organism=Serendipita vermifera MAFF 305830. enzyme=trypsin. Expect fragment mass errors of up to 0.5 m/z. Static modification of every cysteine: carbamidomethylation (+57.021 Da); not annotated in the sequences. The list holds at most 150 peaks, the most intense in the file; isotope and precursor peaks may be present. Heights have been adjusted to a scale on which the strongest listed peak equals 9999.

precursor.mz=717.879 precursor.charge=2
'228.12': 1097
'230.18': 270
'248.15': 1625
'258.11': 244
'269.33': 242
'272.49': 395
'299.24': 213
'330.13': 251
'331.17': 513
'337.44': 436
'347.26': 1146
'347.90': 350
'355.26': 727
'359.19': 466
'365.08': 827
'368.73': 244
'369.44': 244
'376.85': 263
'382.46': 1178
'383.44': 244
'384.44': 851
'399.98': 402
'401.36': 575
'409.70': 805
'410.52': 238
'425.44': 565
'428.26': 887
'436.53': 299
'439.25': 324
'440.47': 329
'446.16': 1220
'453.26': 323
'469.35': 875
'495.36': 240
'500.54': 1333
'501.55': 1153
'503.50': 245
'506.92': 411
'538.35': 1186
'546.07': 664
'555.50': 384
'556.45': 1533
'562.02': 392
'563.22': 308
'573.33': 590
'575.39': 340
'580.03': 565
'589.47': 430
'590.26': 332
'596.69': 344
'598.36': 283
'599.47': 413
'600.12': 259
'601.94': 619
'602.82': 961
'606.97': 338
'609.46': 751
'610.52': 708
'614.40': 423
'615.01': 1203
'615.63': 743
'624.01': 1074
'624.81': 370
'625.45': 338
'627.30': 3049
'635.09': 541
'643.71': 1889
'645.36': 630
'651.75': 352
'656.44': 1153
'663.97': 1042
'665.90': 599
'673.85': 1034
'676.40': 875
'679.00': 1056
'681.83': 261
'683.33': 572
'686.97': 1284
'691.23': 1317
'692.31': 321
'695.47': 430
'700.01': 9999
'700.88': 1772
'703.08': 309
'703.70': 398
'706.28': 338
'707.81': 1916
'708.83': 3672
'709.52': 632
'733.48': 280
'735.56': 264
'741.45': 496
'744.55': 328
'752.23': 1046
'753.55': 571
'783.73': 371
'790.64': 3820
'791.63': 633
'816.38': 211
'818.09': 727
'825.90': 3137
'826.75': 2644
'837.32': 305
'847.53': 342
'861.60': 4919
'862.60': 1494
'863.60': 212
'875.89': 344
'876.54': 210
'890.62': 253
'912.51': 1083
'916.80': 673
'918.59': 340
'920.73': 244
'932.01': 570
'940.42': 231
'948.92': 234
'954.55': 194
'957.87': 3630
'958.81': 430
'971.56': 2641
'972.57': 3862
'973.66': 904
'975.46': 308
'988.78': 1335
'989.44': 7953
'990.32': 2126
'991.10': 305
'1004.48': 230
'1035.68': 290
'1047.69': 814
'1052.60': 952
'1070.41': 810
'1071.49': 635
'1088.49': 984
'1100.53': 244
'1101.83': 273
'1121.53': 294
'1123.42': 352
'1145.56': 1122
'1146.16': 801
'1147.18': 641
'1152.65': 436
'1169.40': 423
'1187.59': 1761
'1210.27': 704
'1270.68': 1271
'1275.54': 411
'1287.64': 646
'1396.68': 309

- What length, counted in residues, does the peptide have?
  Number of residues: 14.

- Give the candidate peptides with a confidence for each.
  STTGVQASNELVTK [99%]

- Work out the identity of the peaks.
  248.15 -> y2, 589.47 -> y5, 790.64 -> y7, 861.60 -> y8, 989.44 -> y9, 1145.56 -> y11, 624.01 -> y12(2+), 446.16 -> b5, 645.36 -> b7, 975.46 -> b10, 1187.59 -> b12, 230.18 -> y2-H2O, 971.56 -> y9-H2O, 428.26 -> b5-H2O, 556.45 -> b6-H2O, 627.30 -> b7-H2O, 1070.41 -> b11-H2O, 1270.68 -> b13-H2O, 347.26 -> y3 or b4, 1088.49 -> y10 or b11, 708.83 -> precursor-H2O(2+), 791.63 -> y7 13C, 862.60 -> y8 13C, 990.32 -> y9 13C